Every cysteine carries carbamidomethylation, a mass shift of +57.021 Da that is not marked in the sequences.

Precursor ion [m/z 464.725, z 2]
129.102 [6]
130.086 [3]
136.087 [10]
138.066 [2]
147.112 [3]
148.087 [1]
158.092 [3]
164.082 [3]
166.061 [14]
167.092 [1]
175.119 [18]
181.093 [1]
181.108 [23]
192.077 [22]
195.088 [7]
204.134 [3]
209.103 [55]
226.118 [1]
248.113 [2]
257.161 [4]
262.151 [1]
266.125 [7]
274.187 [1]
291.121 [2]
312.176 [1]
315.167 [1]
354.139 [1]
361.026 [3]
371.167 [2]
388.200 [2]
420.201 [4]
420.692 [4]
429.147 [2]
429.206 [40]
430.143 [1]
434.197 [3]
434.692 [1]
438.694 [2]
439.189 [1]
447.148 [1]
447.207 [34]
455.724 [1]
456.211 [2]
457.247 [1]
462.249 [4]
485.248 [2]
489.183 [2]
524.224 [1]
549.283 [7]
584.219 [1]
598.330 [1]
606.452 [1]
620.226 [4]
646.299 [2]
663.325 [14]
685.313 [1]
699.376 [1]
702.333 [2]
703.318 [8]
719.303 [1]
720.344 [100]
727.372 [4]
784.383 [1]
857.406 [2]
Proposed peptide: AHGNSGMVR 99%
Mods: none
Matched intensity: 68%
Bonds covered: 8 of 8
Protein's organism: Homo sapiens
Neutral mass: 927.435 Da
Annotation: y7 720.344; b2 209.103; y8^2 429.206; a2 181.108; y1 175.119; y6 663.325; y7-NH3 703.318; y5 549.283; b3 266.125; internal HG 195.088; y4 462.249; y2-NH3 257.161; y8-NH3^2 420.692; y8-H2O^2 420.201; y1-NH3 158.092; y7-H2O 702.333; prec-NH3^2 456.211; b3-H2O 248.113; y6-NH3 646.299; y8 857.406; y3-NH3 388.200; internal HG-CO 167.092; b6 524.224; y2 274.187

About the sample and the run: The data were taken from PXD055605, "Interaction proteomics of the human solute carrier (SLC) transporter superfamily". Sample species: Homo sapiens. Sample details: strain: HEK 293 Jump In T-REx; material: cells; genotype: overexpression of strep-HA-tagged SLC15A3; treatment: doxycycline induction; dose: 1 µg/mL doxycycline; time: 24 h induction; medium: high-glucose DMEM with 10% FBS; extract: StrepTactin affinity purification. Protein cleavage by trypsin. Fragmentation: HCD; instrument: Q Exactive.